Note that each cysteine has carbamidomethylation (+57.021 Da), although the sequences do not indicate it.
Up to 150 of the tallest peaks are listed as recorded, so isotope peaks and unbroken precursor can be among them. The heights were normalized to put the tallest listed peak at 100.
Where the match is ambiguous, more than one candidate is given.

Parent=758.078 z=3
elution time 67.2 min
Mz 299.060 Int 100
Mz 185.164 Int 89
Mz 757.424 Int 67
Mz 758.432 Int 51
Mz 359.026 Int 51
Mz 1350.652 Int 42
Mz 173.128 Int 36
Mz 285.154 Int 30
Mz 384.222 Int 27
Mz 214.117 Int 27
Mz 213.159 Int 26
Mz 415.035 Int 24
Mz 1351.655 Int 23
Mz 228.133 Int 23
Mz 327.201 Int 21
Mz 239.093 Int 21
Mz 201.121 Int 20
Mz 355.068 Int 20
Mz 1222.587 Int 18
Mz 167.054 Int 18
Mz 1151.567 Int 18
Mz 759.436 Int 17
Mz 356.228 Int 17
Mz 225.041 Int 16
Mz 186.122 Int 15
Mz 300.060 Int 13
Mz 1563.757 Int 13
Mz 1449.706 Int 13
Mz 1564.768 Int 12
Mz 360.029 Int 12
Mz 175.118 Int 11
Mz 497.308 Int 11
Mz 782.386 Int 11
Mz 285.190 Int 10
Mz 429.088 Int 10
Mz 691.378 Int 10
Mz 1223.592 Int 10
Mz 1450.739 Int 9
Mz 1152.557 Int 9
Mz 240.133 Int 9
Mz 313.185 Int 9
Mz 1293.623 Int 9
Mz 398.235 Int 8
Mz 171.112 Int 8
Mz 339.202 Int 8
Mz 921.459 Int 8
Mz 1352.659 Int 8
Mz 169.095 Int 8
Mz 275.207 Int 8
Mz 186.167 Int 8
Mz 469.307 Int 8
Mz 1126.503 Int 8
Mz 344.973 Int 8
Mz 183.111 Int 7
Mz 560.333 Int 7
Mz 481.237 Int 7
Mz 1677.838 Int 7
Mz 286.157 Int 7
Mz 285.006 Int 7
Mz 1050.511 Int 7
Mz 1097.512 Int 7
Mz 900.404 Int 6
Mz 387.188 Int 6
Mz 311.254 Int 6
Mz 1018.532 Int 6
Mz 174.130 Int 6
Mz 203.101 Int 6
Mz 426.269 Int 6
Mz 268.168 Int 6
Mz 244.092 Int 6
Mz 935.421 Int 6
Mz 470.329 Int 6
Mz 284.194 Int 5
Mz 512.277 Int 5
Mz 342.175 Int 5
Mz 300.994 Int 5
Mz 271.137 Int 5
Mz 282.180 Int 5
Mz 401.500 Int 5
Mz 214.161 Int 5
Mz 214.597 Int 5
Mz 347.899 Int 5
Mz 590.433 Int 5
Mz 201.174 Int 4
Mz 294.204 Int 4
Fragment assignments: y(2) at 275.207; y(4) at 560.333; y(5) at 691.378; y(7) at 921.459; y(8) at 1050.511; y(9) at 1151.567; y(10) at 1222.587; y(11) at 1293.623; y(12) at 1350.652; y(13) at 1449.706; y(14) at 1563.757; y(14)²⁺ at 782.386; b(2) at 213.159; b(4) at 327.201; b(5) at 426.269; b(6) at 497.308; a(2) at 185.164; int. VGG at 214.117; int. GVA at 228.133; int. NVG at 271.137; int. AVI at 284.194; int. GGVA at 285.154; int. VGGV at 313.185; int. NVGA at 342.175; int. INVG at 384.222; int. AVIN at 398.235; a(2) 13C at 186.167; b(2) 13C at 214.161; int. GGVA 13C at 286.157; y(10) 13C at 1223.592; y(12) 13C at 1351.655; y(12) 13C2 at 1352.659; y(14) 13C at 1564.768
Rank 1: IVGGVAVINVGAATETEMK[+27.9949]EKK, 65%; IVGGVAVINVGAATETEMKEK[+27.9949]K, 20%
Same sequence; the site is what is uncertain.
From protein: Chaperonin GroEL (groEL, A0A0K2G9S5) | Residues: 371-392 | Organism: Nitrospira moscoviensis | Precursor neutral mass: 2271.212 Da

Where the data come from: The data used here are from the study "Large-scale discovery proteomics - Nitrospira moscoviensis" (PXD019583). Organism of origin: Nitrospira moscoviensis. Sample details: run type: fraction series; strain: M-1; genome: NZ_CP011801.1; material: cells; medium: NOB mineral salts medium with nitrite; setting: membrane bioreactor, steady state; extract: soluble protein fraction, high pH reversed-phase fractionated; fraction: high pH fraction 6. Digestion: trypsin. Measurements were performed with Q Exactive as the instrument.